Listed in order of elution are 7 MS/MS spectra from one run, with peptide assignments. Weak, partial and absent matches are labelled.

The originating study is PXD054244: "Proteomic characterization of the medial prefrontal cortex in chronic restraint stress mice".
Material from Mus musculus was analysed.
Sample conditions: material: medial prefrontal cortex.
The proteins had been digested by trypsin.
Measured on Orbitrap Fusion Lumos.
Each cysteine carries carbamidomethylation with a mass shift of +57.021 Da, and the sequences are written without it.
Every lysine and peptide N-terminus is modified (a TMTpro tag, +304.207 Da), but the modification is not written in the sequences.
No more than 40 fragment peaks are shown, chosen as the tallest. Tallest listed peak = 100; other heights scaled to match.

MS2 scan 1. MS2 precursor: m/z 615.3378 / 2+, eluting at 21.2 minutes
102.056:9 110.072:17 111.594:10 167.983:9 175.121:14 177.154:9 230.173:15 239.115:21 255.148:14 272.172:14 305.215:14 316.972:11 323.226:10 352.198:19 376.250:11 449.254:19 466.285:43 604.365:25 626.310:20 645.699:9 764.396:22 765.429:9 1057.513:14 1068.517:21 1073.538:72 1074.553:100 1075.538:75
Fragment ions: imm E = 102.056; y(1) = 175.121; y(2)-NH3 = 255.148; y(2) = 272.172; whole tag = 305.215; y(3)-NH3 = 352.198; b(1) = 376.250; y(4)-NH3 = 449.254; y(4) = 466.285; b(3) = 604.365; y(5) = 626.310; b(4) = 764.396
Candidate peptides:
* AVECPPPR - likely

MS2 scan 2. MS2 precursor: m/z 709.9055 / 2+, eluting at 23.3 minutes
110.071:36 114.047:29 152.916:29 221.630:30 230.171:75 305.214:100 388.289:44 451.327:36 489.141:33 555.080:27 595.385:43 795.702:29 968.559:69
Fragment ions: none made
Candidate peptides: unassigned

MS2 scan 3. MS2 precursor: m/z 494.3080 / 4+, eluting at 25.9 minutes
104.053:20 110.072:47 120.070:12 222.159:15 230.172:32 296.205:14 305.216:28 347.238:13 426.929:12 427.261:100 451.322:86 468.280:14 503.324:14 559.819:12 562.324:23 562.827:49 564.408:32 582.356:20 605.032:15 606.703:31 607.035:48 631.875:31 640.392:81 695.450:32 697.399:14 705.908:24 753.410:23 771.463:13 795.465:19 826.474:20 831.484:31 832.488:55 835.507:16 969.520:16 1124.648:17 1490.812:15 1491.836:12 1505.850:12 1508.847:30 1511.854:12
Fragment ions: imm M = 104.053; whole tag = 305.216; b(6)+++ = 427.261; y(1) = 451.322; b(3)-NH3++ = 503.324; y(2) = 564.408; b(6)-NH3++ = 631.875; b(6)++ = 640.392; y(3) = 695.450; b(7)-NH3++ = 697.399; b(7)++ = 705.908
Candidate peptides:
* RKEAADMLK - toss-up

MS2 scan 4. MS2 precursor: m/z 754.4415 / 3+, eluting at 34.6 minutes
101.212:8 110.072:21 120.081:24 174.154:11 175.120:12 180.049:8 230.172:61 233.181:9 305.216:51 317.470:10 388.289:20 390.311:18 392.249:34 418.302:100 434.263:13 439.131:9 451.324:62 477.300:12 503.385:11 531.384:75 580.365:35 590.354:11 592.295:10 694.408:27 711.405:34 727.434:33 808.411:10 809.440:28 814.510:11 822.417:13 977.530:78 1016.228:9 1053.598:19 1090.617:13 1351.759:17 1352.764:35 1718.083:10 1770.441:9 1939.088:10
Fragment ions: imm F = 120.081; whole tag = 305.216; b(1) = 434.263; y(1) = 451.324; b(3)++ = 477.300; y(2) = 580.365; b(5)++ = 590.354; b(7)++ = 711.405; y(3) = 727.434
Candidate peptides:
* EKSPEQNLFEK - very likely
Backbone bonds with an ion: 7 of 10
Probable co-eluting peptide: LIPADNEK [z=2] - b(2) = 531.384; y(3) = 694.408; y(4) = 809.440; b(5) = 814.510; y(6) = 977.530; y(7) = 1090.617

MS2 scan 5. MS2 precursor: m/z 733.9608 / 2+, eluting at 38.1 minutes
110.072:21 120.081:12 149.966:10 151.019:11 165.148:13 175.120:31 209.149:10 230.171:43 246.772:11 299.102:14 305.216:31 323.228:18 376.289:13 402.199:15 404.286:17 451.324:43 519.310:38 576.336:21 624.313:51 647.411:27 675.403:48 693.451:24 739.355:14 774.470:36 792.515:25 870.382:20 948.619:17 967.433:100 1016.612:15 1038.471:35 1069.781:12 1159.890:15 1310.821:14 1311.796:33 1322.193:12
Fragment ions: whole tag = 305.216; a(1) = 376.289; b(1) = 404.286; y(1) = 451.324; b(2) = 519.310; b(3) = 576.336; a(4) = 647.411; b(4) = 675.403; y(3) = 693.451; b(5) = 774.470; y(4) = 792.515; y(6) = 948.619; b(7) = 1016.612
Candidate peptides:
* VDGVVLEK - likely

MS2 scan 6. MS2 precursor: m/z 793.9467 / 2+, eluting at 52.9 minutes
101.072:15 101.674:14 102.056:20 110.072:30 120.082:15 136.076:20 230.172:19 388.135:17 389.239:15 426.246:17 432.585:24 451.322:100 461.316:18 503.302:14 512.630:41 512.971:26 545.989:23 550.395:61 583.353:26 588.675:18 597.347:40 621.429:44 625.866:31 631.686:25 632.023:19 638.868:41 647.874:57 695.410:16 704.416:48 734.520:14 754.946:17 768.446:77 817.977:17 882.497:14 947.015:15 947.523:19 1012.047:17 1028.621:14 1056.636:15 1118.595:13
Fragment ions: none made
Candidate peptides: no peptide assigned

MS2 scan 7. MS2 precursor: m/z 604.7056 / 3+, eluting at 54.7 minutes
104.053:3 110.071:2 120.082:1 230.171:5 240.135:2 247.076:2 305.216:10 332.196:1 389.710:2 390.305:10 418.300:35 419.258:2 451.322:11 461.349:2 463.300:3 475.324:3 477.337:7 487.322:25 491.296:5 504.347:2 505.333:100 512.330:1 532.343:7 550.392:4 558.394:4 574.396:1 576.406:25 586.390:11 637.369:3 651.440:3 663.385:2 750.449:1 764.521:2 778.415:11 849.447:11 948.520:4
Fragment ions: none made
Candidate peptides: unknown